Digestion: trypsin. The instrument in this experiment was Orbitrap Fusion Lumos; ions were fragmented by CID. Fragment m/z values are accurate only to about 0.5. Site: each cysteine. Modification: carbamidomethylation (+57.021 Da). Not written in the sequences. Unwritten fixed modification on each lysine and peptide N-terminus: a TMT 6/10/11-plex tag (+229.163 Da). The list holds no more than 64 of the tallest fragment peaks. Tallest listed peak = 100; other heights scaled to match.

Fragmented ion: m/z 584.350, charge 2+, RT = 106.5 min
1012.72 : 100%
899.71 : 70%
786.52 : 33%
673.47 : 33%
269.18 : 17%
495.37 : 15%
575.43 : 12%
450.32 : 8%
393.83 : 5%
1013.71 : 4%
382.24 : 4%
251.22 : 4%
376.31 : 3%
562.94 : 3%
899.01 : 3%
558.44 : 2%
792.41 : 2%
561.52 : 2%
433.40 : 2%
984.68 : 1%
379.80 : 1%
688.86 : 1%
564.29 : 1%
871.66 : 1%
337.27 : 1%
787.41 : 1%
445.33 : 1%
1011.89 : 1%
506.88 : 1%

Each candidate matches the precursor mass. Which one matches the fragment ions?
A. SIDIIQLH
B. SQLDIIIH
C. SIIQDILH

(B)
The b and y ions that match come to 3 for A, 9 for B and 5 for C.

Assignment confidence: confident, 99%
Fragment matches: 251.22 (y2-H2O); 269.18 (y2); 382.24 (y3); 445.33 (b2); 495.37 (y4); 558.44 (b3); 575.43 (precursor-H2O 2+); 673.47 (b4); 786.52 (b5); 787.41 (b5 isotope); 899.71 (b6); 1012.72 (b7); 1013.71 (b7 isotope)